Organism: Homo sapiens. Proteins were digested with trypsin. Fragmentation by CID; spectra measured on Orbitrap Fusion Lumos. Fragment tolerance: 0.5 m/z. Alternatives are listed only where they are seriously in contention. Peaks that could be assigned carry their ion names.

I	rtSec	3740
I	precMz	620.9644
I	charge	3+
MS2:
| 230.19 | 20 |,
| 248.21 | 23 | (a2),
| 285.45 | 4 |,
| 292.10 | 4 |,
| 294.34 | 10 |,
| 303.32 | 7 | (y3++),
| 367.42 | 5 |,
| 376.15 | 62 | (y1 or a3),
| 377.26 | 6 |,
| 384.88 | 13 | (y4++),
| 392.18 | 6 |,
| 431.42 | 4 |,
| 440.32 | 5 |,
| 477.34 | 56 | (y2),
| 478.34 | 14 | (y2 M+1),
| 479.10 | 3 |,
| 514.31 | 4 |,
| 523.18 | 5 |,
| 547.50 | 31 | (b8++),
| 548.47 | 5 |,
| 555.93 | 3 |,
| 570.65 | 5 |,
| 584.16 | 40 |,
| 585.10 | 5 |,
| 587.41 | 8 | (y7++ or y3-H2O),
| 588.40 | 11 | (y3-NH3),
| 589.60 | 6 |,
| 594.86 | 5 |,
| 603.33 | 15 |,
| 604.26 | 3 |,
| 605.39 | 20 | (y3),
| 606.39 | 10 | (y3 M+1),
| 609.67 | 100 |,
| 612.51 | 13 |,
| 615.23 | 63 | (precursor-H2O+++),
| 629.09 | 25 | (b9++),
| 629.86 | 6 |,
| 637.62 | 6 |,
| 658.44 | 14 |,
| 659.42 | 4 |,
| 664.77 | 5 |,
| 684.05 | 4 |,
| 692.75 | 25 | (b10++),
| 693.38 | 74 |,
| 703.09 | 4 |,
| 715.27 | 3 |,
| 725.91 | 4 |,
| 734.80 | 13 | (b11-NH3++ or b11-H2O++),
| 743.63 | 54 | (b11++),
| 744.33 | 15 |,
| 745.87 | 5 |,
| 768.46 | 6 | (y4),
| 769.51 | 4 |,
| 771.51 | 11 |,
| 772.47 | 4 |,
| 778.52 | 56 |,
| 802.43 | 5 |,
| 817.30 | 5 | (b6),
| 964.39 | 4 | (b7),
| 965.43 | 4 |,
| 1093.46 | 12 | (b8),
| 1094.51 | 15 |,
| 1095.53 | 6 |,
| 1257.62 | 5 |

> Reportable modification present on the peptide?
Modified: yes (oxidation on M1 and a TMT 6/10/11-plex tag on K12).

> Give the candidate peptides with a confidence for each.
M[Oxidation]QQHFEFEYQTK[TMT6plex]
Probability: 99%